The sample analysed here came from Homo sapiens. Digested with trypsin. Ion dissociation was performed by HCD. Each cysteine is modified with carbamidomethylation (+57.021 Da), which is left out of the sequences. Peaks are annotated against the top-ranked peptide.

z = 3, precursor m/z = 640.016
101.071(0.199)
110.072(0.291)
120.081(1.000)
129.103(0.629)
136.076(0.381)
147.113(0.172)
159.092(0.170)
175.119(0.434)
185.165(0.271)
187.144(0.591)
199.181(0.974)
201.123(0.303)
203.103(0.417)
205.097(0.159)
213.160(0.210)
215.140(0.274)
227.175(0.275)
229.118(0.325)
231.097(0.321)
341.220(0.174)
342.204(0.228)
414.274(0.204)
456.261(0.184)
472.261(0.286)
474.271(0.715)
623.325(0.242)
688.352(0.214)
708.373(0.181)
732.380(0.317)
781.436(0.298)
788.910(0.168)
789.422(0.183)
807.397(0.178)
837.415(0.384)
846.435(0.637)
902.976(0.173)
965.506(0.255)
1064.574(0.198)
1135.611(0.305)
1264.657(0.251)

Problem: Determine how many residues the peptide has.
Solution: The peptide is 17 residues long.

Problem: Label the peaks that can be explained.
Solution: 175.119 is y1 +R, 708.373 is y6, 837.415 is y7 +E, 965.506 is y8 +K, 1135.611 is y10 +GL, 1264.657 is y11 +E, 732.380 is y13^2 +AQ, 846.435 is y15^2 +DL, 902.976 is y16^2 +L, 227.175 is b2 +LL, 342.204 is b3 +D, 688.352 is y12-NH3^2, 199.181 is a2, 201.123 is int(LD-CO), 205.097 is int(GF), 229.118 is int(LD), 101.071 is Q immonium, 120.081 is F immonium

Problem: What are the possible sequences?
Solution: {"LLDLAQEGLKEESGFLR": "99%"}

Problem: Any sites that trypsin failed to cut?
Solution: Missed after K10; count 1.

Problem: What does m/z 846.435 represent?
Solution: m/z 846.435 represents y15^2, namely the last 15 residues (DLAQEGLKEESGFLR), charge 2+.

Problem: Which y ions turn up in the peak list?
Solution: y1, y6, y7, y8, y10, y11, y13, y15 and y16.